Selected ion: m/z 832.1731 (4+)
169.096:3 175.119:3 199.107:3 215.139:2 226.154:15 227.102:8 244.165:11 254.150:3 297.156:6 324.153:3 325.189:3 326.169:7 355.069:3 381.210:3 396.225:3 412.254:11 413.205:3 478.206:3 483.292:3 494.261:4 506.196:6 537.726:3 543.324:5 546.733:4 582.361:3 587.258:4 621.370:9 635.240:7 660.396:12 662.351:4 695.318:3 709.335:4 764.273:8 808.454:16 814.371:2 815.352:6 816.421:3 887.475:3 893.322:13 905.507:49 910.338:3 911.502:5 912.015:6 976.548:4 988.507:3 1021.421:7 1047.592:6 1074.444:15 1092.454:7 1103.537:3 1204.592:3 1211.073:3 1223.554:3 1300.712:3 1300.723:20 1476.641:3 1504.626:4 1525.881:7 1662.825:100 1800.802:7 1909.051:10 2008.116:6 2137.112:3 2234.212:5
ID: (pyro)-QEQHEEEKAPEVSPAQPKPGVAAPPEVAPAPK, probability 99%
Mods: cyclisation to pyroglutamate on the N-terminus; Elemental formula: C147H229N39O49; Monoisotopic mass: 3324.6626 Da; Mass error: +0.2 ppm; Matched intensity: 58%; Bond coverage: 17 of 31; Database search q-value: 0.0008; Measured neutral mass: 3324.663 Da
Fragment assignments:
m/z 169.096: AP internal
m/z 199.107: PE-CO internal
m/z 226.154: y2-H2O+
m/z 227.102: PE internal
m/z 244.165: y2+
m/z 254.150: PGV internal
m/z 297.156: PAQ internal
m/z 324.153: PPE internal
m/z 325.189: PGVA internal
m/z 326.169: PEV internal
m/z 396.225: PGVAA internal
m/z 412.254: y4+
m/z 413.205: PEVS internal
m/z 478.206: a4+
m/z 483.292: y5+
m/z 494.261: PPEVA internal
m/z 506.196: b4+
m/z 537.726: b9-H2O++
m/z 546.733: b9++
m/z 582.361: y6+
m/z 635.240: b5+
m/z 808.454: y8+
m/z 893.322: b7+
m/z 905.507: y9+
m/z 976.548: y10+
m/z 1021.421: b8+
m/z 1047.592: y11+
m/z 1074.444: b9-H2O+
m/z 1092.454: b9+
m/z 1211.073: b23++
m/z 1300.723: y14+
m/z 1525.881: y16+
m/z 1800.802: b16+
m/z 1909.051: y20+
m/z 2008.116: y21+
m/z 2234.212: y23+

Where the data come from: Origin (species): Cricetulus griseus. Conditions of this sample: strain: CHO cells; material: cells; extract: membrane fraction. Proteolysis: trypsin. Measured on Q Exactive HF. Fragment m/z values are singly charged equivalents where a charge could be assigned, and as recorded otherwise.